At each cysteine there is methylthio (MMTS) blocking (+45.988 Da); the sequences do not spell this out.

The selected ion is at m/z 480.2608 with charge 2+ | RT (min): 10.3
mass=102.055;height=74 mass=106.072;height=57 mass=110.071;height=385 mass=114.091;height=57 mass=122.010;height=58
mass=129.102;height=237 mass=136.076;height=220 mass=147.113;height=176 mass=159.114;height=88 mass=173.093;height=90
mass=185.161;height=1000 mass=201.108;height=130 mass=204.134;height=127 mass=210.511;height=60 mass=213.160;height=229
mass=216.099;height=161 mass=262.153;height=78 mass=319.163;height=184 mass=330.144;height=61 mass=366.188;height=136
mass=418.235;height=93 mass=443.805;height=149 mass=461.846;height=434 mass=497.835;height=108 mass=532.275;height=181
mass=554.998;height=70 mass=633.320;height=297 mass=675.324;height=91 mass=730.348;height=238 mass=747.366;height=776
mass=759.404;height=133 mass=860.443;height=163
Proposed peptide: VLNTNVDGK (prob. 99%)
Modifications: none | Precursor error: -1.4 ppm | Intensity explained: 44% | Bonds covered: 8 of 8 | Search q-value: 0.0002 | Precursor neutral mass: 958.507 Da | Order not shown by the fragments: none
Fragment matches: 747.366 (y7), 633.320 (y6), 129.102 (y1-H2O), 213.160 (b2), 319.163 (y3), 532.275 (y5), 147.113 (y1), 860.443 (y8), 216.099 (NT internal), 201.108 (y4-NH3++), 204.134 (y2), 418.235 (y4), 330.144 (NTN internal)

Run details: Species of origin: Arabidopsis thaliana. Proteins were cut into peptides with trypsin. The mass spectrometer was Orbitrap Exploris 480.